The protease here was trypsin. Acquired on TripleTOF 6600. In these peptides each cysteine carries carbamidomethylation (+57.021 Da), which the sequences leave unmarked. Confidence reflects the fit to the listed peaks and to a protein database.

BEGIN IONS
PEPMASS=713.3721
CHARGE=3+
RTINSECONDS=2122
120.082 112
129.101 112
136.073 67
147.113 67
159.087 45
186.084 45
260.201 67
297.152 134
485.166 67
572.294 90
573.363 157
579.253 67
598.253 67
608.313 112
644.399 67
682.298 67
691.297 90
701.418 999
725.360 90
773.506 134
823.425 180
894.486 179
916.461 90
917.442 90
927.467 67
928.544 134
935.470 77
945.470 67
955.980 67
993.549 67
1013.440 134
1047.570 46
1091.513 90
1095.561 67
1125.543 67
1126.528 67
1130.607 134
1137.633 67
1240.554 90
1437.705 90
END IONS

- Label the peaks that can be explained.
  {"147.113": "y1", "260.201": "y2", "573.363": "y5", "644.399": "y6", "701.418": "y7", "928.544": "y9", "1130.607": "y11", "823.425": "b7", "894.486": "b8", "1095.561": "b10", "1437.705": "b13", "129.101": "y1-H2O", "297.152": "b3-H2O", "120.082": "Imm-F", "136.073": "Imm-Y"}

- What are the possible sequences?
  GKEYVFVANSDNLGAVVDLK (confidence 99%)

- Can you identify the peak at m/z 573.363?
  At m/z 573.363 the ion is y5, which denotes the last 5 residues (VVDLK), charge 1+.

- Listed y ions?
  y1, y2, y5, y6, y7, y9 and y11.

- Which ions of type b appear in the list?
  b7, b8, b10 and b13.